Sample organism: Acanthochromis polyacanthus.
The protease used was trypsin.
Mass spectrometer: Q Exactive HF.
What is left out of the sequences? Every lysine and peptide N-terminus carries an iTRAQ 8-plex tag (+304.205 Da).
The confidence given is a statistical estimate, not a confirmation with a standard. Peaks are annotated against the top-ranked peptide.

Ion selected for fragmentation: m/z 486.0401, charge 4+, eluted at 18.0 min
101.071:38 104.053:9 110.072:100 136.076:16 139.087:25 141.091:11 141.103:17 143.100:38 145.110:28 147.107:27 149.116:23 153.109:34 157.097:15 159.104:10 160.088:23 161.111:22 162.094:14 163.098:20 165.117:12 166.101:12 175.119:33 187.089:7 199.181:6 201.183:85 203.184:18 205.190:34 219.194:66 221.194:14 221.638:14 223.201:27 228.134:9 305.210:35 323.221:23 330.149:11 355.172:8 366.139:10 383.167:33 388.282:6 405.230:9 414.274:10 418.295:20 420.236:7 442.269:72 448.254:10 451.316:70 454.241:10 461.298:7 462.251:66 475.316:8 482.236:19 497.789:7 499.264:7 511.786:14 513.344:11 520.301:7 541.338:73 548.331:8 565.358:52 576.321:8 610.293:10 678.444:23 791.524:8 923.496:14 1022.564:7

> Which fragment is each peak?
y1 451.316, y2 565.358, y3 678.444, y4 791.524, b1 442.269, b1²⁺ 221.638, b2 541.338, b6²⁺ 405.230, b7 923.496, b7²⁺ 462.251, b8 1022.564, b8²⁺ 511.786, y2-NH3 548.331, a1 414.274, a2 513.344, internal PGGGN 383.167, internal PGGGNV 482.236, imm(Q) 101.071, imm(H) 110.072, whole tag 305.210

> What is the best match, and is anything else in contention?
1. HVPGGGNVQILNK: 99%